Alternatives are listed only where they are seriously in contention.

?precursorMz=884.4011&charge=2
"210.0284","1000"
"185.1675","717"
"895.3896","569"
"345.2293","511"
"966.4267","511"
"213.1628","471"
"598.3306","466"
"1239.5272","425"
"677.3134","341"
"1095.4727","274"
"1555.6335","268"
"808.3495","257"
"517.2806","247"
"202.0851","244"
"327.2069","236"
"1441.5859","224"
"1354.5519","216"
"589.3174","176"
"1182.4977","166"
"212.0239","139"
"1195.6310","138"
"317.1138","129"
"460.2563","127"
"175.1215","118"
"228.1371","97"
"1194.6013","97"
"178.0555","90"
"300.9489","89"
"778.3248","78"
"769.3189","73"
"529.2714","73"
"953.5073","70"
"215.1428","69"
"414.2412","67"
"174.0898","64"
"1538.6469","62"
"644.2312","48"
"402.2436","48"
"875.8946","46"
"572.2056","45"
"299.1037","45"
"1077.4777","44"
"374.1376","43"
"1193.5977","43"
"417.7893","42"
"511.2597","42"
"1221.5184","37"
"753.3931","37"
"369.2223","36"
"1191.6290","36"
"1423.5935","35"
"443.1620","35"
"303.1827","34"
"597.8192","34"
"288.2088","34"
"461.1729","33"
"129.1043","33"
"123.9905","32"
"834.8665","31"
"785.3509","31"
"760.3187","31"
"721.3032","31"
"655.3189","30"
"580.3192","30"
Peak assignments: 175.1215 = y(1)+ +R | 288.2088 = y(2)+ +L | 345.2293 = y(3)+ +G | 460.2563 = y(4)+ +N[+0.9840] | 517.2806 = y(5)+ +G | 677.3134 = y(6)+ +C[+57.0215] | 808.3495 = y(7)+ +M | 895.3896 = y(8)+ +S | 966.4267 = y(9)+ +A | 1095.4727 = y(10)+ +E | 1182.4977 = y(11)+ +S | 1239.5272 = y(12)+ +G | 1354.5519 = y(13)+ +D | 1441.5859 = y(14)+ +S | 721.3032 = y(14)++ | 1555.6335 = y(15)+ +N | 778.3248 = y(15)++ | 834.8665 = y(16)++ +I | 213.1628 = b(2)+ +VI | 327.2069 = b(3)+ +N | 414.2412 = b(4)+ +S | 529.2714 = b(5)+ +D | 1221.5184 = y(12)-H2O+ | 769.3189 = y(15)-H2O++ | 511.2597 = b(5)-H2O+ | 655.3189 = b(7)-H2O+ | 185.1675 = a(2)+ | 174.0898 = int. NS-CO | 202.0851 = int. NS | 228.1371 = int. IN | 299.1037 = int. NSD-H2O | 317.1138 = int. NSD | 374.1376 = int. NSDG
Putative peptide: VINSDGSEASMC[+57.0215]GN[+0.9840]GLR
Reliability: 0.99
Close rivals: none in contention
Modified residues: carbamidomethylation on C12 and deamidation on N14; Formula: C68H114N22O29S2; Monoisotopic mass: 1766.7563 Da; Intensity explained: 68%; Bond coverage: 16 of 16; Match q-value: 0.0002; Precursor neutral mass: 1766.788 Da

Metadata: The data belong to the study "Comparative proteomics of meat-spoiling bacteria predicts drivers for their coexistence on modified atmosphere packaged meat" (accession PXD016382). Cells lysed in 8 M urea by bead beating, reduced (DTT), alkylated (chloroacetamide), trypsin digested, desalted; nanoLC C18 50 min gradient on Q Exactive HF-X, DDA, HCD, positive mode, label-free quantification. Sample details: material: bacterial cells; medium: meat simulation medium; time: exponential growth phase. The proteins had been digested by trypsin. Fragment spectra were generated by HCD and measured on Q Exactive HF-X.